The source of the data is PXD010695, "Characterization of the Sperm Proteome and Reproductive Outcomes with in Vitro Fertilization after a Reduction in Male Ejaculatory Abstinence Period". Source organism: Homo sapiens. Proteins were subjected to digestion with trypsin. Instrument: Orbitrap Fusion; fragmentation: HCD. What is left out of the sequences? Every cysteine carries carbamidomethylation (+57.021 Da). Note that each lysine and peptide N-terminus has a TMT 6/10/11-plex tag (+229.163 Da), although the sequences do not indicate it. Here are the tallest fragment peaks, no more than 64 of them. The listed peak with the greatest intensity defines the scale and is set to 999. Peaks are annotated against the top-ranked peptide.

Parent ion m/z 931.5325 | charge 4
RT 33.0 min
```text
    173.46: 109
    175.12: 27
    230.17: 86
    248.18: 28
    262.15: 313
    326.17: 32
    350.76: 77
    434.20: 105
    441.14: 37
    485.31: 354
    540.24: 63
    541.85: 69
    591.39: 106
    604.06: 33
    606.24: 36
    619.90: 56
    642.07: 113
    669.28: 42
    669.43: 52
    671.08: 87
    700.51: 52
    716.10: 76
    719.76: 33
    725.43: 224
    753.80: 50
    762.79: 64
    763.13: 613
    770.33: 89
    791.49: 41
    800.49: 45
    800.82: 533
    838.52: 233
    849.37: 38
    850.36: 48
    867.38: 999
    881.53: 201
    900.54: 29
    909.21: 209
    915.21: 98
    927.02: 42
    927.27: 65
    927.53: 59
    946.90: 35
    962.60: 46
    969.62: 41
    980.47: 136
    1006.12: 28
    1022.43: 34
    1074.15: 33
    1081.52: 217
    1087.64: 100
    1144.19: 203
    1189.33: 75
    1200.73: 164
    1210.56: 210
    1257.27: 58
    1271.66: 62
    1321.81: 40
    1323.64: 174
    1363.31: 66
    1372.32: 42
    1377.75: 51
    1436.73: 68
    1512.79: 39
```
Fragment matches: 175.12 [y1], 230.17 [cleaved tag], 262.15 [y2], 350.76 [b2(2+)], 434.20 [y7(2+)], 485.31 [b5(2+)], 540.24 [y4], 541.85 [b6(2+)], 591.39 [b7(2+)], 606.24 [int. PTEYD], 619.90 [b8(2+)], 642.07 [b12(3+)], 669.28 [y5], 669.43 [b9(2+)], 671.08 [b13(3+)], 700.51 [b2], 725.43 [b14(3+)], 763.13 [b15(3+)], 770.33 [y6], 800.82 [b16(3+)], 838.52 [b17(3+)], 849.37 [y7-18], 850.36 [y7-17], 867.38 [y7], 881.53 [b18(3+)], 915.21 [b19(3+)], 927.02 [precursor-18(4+)], 927.27 [precursor-17(4+)], 927.53 [precursor-17(4+) 13C], 962.60 [b12(2+)], 969.62 [b5], 980.47 [y8], 1006.12 [b13(2+)], 1081.52 [y9], 1087.64 [b14(2+)], 1144.19 [b15(2+)], 1200.73 [b16(2+)], 1210.56 [y10], 1257.27 [b17(2+)], 1271.66 [y20(2+)], 1323.64 [y11], 1363.31 [b19-18(2+)], 1372.32 [b19(2+)], 1377.75 [y22(2+)], 1436.73 [y12]
Call: LKPGDLVGVNKDSYLILETLPTEYDSR
Match confidence: 90%
Modifications: only the fixed ones
Chemical formula: C160[13C]12H279N36[15N]3O51
Calculated monoisotopic mass: 3722.0751 Da
Precursor error: +6.9 ppm
Organism: Homo sapiens
Observed mass: 3722.101 Da
Residues whose order the peaks leave open: L1-K2, P3-D5, N10-D12, Y24-D25